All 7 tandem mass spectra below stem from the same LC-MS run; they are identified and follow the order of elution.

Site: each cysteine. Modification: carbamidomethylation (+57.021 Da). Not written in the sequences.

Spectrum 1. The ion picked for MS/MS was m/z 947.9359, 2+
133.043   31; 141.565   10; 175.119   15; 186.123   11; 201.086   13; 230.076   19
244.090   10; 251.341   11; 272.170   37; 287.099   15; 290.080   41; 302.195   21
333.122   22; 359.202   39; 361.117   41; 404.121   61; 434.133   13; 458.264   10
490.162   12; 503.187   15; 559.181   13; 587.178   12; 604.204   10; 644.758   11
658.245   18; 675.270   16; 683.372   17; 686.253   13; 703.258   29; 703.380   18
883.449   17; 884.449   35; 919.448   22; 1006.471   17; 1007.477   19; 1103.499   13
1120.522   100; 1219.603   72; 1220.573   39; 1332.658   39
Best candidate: NDGM(ox)QLVNSSEGSTVSPR picked at isotope +1 0.99
Peak identities:
y1	175.119
b2	230.076
y2	272.170
b3	287.099
internal-GM(ox)Q	333.122
y3	359.202
b4	434.133
y4	458.264
b6-NH3	658.245
b6	675.270
y7	703.380
y9	919.448
y10	1006.471
y10 iso1	1007.477
y11-NH3	1103.499
y11	1120.522
y12	1219.603
y13	1332.658

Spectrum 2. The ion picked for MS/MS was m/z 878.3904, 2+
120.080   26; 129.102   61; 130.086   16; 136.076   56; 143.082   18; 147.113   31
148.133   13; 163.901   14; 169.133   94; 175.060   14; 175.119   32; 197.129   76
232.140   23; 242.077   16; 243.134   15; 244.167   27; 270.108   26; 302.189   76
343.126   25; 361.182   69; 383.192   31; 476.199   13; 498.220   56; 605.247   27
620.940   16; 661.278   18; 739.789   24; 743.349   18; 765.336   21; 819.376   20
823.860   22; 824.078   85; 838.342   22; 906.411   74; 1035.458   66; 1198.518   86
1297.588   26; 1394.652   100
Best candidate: GDSTPVYESTIEDEGR picked at isotope +1 0.99
Peak identities:
imm Y	136.076
internal-PV-CO	169.133
y1	175.119
internal-PV	197.129
y2	232.140
b3-H2O	242.077
internal-IE	243.134
b4-H2O	343.126
y3	361.182
y5	605.247
y7	819.376
y8	906.411
y9	1035.458
y10	1198.518
y11	1297.588
y12	1394.652

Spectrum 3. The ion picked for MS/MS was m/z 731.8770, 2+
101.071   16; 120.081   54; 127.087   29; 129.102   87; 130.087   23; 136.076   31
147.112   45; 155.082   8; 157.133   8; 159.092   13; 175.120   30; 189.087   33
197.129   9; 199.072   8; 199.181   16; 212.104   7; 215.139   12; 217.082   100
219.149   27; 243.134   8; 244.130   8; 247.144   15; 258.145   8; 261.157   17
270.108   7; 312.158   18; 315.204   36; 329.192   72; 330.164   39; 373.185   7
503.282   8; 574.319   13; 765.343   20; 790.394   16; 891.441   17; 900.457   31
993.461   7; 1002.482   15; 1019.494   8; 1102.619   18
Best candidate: SELLQTSEALENK picked at isotope +1 0.99
Peak identities:
imm Q	101.071
y1-H2O	129.102
y1-NH3	130.087
y1	147.112
a2	189.087
b2-H2O	199.072
b2	217.082
y2-NH3	244.130
y2	261.157
b3-H2O	312.158
b3	330.164
y4	503.282
y5	574.319
y7	790.394
y8	891.441
y9-NH3	1002.482
y9	1019.494

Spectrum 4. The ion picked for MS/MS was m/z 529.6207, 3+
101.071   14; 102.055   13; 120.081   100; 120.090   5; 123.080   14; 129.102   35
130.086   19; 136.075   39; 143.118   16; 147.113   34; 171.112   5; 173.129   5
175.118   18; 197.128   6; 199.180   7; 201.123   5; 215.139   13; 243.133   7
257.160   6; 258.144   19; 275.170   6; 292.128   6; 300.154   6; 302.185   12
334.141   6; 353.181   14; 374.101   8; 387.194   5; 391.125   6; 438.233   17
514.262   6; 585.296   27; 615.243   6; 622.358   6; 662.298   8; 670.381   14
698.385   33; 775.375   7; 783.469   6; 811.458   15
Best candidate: DRLEALLLEEQEK picked at isotope +1 0.98
Peak identities:
imm Q	101.071
imm E	102.055
y1-H2O	129.102
y1-NH3	130.086
y1	147.113
y2-H2O	258.144
y3-NH3	387.194
b4	514.262
b5	585.296
y5	662.298
b6	698.385
y6	775.375
a7	783.469
b7	811.458

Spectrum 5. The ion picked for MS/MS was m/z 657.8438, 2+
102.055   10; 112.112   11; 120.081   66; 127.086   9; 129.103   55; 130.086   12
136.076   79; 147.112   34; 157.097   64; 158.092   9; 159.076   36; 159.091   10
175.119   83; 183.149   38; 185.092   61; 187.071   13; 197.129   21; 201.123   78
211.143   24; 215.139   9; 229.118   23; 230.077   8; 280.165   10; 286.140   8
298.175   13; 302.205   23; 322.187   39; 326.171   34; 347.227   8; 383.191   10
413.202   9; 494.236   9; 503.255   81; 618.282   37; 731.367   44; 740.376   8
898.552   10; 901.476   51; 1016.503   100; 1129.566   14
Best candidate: SPIDGLLDAAADR picked at isotope +1 0.99
Peak identities:
a2	157.097
y1-NH3	158.092
internal-DA-CO	159.076
y1	175.119
internal-PI-CO	183.149
b2	185.092
internal-DA	187.071
internal-ID-CO	201.123
internal-PI	211.143
internal-ID	229.118
b3-H2O	280.165
internal-IDG	286.140
b3	298.175
internal-PID	326.171
internal-PIDG	383.191
b4	413.202
y5	503.255
y6	618.282
y7	731.367
y9	901.476
y10	1016.503
y11	1129.566

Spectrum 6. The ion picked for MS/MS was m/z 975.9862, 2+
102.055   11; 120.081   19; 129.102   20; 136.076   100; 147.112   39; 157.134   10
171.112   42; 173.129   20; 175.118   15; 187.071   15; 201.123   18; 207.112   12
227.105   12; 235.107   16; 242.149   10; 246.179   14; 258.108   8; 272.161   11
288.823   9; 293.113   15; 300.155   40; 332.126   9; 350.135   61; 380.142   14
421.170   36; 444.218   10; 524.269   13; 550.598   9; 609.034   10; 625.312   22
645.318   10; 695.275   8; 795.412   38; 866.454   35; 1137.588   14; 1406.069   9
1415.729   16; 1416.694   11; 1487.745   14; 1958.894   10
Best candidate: IGEYAYDASLAGLTYDVK picked at isotope +2 0.99
Peak identities:
imm E	102.055
y1-H2O	129.102
imm Y	136.076
y1	147.112
b2	171.112
internal-SL-CO	173.129
internal-GE	187.071
internal-SL	201.123
internal-YA-CO	207.112
internal-YA	235.107
internal-LAG	242.149
y2	246.179
a3	272.161
internal-EY	293.113
b3	300.155
internal-GEY	350.135
internal-TYD	380.142
internal-GEYA	421.170
y4	524.269
y5	625.312
y7	795.412
y8	866.454
y13	1415.729

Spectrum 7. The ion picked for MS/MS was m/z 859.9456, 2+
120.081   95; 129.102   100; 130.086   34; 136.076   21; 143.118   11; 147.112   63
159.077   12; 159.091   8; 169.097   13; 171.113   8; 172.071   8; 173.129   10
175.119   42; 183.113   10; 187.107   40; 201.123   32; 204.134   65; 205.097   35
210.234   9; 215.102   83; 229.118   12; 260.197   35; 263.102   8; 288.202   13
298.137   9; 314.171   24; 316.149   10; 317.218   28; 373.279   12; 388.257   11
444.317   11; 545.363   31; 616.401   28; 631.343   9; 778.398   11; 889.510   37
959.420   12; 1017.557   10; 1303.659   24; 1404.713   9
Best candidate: VDVTGDNGASWATAILK picked at isotope +1 0.99
Peak identities:
y1-H2O	129.102
y1-NH3	130.086
y1	147.112
internal-TG	159.077
imm W	159.091
internal-NG	172.071
internal-VT-CO	173.129
internal-VT-H2O	183.113
a2	187.107
internal-VT	201.123
b2	215.102
y2	260.197
internal-DVT-H2O	298.137
b3	314.171
internal-DVT	316.149
y3	373.279
y4	444.317
y5	545.363
y6	616.401
y8	889.510
y13	1303.659
y14	1404.713

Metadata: This one is from Phaeodactylum tricornutum. Experimental condition: strain: Pt1 CCMP2561; material: cells; time: 7 days. Proteins were subjected to digestion with trypsin. Acquisition: HCD on Q Exactive HF.